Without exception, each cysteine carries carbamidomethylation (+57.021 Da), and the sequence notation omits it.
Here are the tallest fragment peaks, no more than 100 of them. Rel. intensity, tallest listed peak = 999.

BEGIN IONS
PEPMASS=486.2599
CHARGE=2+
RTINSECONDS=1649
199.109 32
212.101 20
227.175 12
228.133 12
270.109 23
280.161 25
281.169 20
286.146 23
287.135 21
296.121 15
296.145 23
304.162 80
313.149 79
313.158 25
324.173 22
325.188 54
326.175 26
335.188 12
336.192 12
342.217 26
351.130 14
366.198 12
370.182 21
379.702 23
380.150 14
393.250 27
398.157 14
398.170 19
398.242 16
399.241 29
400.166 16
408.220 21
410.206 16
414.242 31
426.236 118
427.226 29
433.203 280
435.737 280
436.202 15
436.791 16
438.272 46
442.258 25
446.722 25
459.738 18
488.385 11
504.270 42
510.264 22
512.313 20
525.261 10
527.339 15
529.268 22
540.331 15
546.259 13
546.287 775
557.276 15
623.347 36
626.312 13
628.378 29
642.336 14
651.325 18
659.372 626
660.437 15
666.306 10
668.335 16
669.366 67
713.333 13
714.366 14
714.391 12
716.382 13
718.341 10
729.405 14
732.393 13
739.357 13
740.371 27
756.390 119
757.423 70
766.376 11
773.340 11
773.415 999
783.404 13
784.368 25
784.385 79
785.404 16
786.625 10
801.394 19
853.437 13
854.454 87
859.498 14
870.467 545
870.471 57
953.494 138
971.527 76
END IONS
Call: TPNIIEER (confidence 99%)
Modifications: none
Chemical formula: C41H70N12O15
Precursor mass error: -3.2 ppm
Explained intensity: 71%
Bonds covered: 6 of 7
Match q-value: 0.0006
Observed mass: 970.505 Da
Cleavage: one end was not made by the enzyme
Order not fixed by the main ion series: E7-R8
Ion assignments: y2 (304.162); y3 (433.203); y4 (546.287); y5 (659.372); y6 (773.415); y7 (870.467); y7++ (435.737); b2 (199.109); b3 (313.149); b4 (426.236); y2-NH3 (287.135); y6-NH3 (756.390); y7-NH3 (853.437); y7-NH3++ (427.226); b3-NH3 (296.121); b4-H2O (408.220); a4 (398.242); internal PN (212.101); internal II (227.175); internal NI (228.133); internal PNI (325.188); internal PNII (438.272)

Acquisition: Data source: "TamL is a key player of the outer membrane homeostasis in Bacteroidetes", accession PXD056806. Taxon: Flavobacterium johnsoniae. Proteins were proteolysed with trypsin. MS instrument: timsTOF Pro.